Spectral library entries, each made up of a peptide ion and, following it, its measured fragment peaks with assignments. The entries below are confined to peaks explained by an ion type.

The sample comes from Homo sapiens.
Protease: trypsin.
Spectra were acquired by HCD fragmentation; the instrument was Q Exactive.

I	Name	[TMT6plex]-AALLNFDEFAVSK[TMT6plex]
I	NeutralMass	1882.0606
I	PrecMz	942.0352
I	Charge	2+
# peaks
pic 102.055 / 118 "immonium E"
pic 120.080 / 374 "immonium F"
pic 230.169 / 1000 "cleaved tag"
pic 245.076 / 84 "int(DE)"
pic 273.211 / 163 "a(1)"
pic 301.206 / 337 "b(1)"
pic 344.248 / 133 "a(2)"
pic 372.243 / 615 "b(2)"
pic 376.274 / 414 "y(1)"
pic 457.332 / 143 "a(3)"
pic 463.306 / 486 "y(2)"
pic 485.327 / 621 "b(3)"
pic 562.375 / 172 "y(3)"
pic 598.411 / 335 "b(4)"
pic 633.411 / 179 "y(4)"
pic 712.453 / 239 "b(5)"
pic 780.480 / 131 "y(5)"
pic 831.527 / 46 "a(6)"
pic 859.520 / 58 "b(6)"
pic 891.510 / 45 "y(6)-18"
pic 909.519 / 148 "y(6)"
pic 933.525 / 66 "prec-17^2"
pic 974.548 / 203 "b(7)"
pic 1024.546 / 88 "y(7)"
pic 1103.589 / 126 "b(8)"
pic 1171.613 / 119 "y(8)"
pic 1250.661 / 68 "b(9)"
pic 1285.656 / 92 "y(9)"
pic 1321.694 / 110 "b(10)"
pic 1398.745 / 69 "y(10)"
Certainty: 99%

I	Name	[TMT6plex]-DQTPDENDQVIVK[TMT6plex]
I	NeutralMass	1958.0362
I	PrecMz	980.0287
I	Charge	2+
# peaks
pic 101.071 / 71 "immonium Q"
pic 213.087 / 58 "int(PD)"
pic 230.169 / 870 "cleaved tag"
pic 244.093 / 53 "int(EN)"
pic 342.129 / 59 "int(PDE)"
pic 345.197 / 730 "b(1)"
pic 358.135 / 70 "int(NDQ)"
pic 376.275 / 1000 "y(1)"
pic 445.260 / 274 "a(2)"
pic 456.172 / 70 "int(PDEN)"
pic 473.255 / 780 "b(2)"
pic 475.344 / 683 "y(2)"
pic 546.308 / 546 "a(3)"
pic 556.293 / 97 "b(3)-18"
pic 571.199 / 186 "int(PDEND)"
pic 574.303 / 992 "b(3)"
pic 588.428 / 537 "y(3)"
pic 687.495 / 193 "y(4)"
pic 699.258 / 97 "int(PDENDQ)"
pic 786.382 / 549 "b(5)"
pic 798.528 / 114 "y(5)-17"
pic 815.553 / 313 "y(5)"
pic 887.429 / 45 "a(6)"
pic 915.424 / 216 "b(6)"
pic 930.580 / 101 "y(6)"
pic 971.020 / 89 "prec-18^2"
pic 971.516 / 181 "prec-17^2"
pic 1029.467 / 107 "b(7)"
pic 1044.623 / 117 "y(7)"
pic 1144.495 / 441 "b(8)"
pic 1173.668 / 124 "y(8)"
pic 1244.560 / 44 "a(9)"
pic 1272.553 / 359 "b(9)"
pic 1343.621 / 59 "a(10)"
pic 1354.592 / 44 "b(10)-17"
pic 1371.623 / 243 "b(10)"
pic 1385.747 / 313 "y(10)"
pic 1484.703 / 177 "b(11)"
pic 1486.782 / 55 "y(11)"
pic 1583.774 / 89 "b(12)"
Certainty: 99%

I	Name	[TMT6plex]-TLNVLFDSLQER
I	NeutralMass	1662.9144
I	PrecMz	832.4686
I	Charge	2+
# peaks
pic 101.071 / 121 "immonium Q"
pic 102.055 / 68 "immonium E"
pic 112.087 / 48 "immonium R-17"
pic 120.081 / 291 "immonium F"
pic 158.092 / 62 "y(1)-17"
pic 175.119 / 286 "y(1)"
pic 230.169 / 1000 "cleaved tag"
pic 331.217 / 135 "b(1)"
pic 444.301 / 52 "b(2)"
pic 558.345 / 155 "b(3)"
pic 629.415 / 39 "a(4)"
pic 632.334 / 382 "y(5)"
pic 657.410 / 169 "b(4)"
pic 770.496 / 121 "b(5)"
pic 823.455 / 39 "prec-18^2"
pic 894.428 / 38 "y(7)"
pic 1007.511 / 70 "y(8)"
pic 1032.588 / 113 "b(7)"
pic 1106.575 / 45 "y(9)"
pic 1119.618 / 41 "b(8)"
pic 1220.613 / 39 "y(10)"
pic 1333.709 / 75 "y(11)"
Certainty: 99%

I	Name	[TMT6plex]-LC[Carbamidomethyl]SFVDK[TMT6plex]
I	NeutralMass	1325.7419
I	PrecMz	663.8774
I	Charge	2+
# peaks
pic 120.081 / 87 "immonium F"
pic 133.042 / 28 "immonium C(cam)"
pic 230.169 / 1000 "cleaved tag"
pic 315.258 / 185 "a(1)"
pic 343.253 / 201 "b(1)"
pic 376.275 / 586 "y(1)"
pic 377.126 / 23 "int(C[Carbamidomethyl]SF-18)"
pic 395.136 / 33 "int(C[Carbamidomethyl]SF)"
pic 475.292 / 36 "a(2)"
pic 491.301 / 154 "y(2)"
pic 503.283 / 118 "b(2)"
pic 562.322 / 60 "a(3)"
pic 590.315 / 118 "b(3)"
pic 590.370 / 103 "y(3)"
pic 654.873 / 21 "prec-18^2"
pic 709.388 / 114 "a(4)"
pic 719.371 / 27 "b(4)-18"
pic 737.383 / 151 "b(4)"
pic 737.439 / 41 "y(4)"
pic 808.458 / 41 "a(5)"
pic 824.469 / 83 "y(5)"
pic 836.451 / 84 "b(5)"
pic 951.478 / 230 "b(6)"
pic 984.499 / 142 "y(6)"
Certainty: 99%